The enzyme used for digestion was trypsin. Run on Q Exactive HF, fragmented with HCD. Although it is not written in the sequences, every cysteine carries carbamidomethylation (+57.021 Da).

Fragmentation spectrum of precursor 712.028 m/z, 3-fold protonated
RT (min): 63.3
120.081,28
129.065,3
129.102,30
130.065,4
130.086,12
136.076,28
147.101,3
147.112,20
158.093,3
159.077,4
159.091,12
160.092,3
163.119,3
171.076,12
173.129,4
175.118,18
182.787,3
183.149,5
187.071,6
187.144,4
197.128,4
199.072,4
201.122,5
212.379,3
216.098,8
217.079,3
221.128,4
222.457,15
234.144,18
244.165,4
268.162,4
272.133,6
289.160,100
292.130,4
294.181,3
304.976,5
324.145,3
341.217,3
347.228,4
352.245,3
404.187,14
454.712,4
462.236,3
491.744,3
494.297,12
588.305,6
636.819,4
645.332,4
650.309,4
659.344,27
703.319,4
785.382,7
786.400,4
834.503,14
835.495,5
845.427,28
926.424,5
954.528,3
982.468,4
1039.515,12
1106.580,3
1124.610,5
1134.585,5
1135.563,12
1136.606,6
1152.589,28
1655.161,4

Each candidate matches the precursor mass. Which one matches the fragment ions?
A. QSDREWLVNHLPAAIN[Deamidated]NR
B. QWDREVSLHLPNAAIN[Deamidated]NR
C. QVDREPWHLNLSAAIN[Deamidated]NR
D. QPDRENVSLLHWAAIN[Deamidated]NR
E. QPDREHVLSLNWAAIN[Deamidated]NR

D, which is QPDRENVSLLHWAAIN[Deamidated]NR. Matched fragment ions of the b and y series: 6 for A, 5 for B, 5 for C, 12 for D and 7 for E.

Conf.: almost certain
Fragment ions: 158.093: y1-NH3 | 159.091: W immonium | 173.129: internal SL-CO | 175.118: y1 | 201.122: internal SL | 272.133: y2-NH3 | 289.160: y2 | 324.145: internal HW | 404.187: y3 | 454.712: b8-H2O++ | 491.744: y8++ | 588.305: y5 | 636.819: b11-NH3++ | 645.332: b11++ | 659.344: y6 | 845.427: y7 | 926.424: b8 | 982.468: y8 | 1039.515: b9 | 1134.585: b10-H2O | 1135.563: b10-NH3 | 1152.589: b10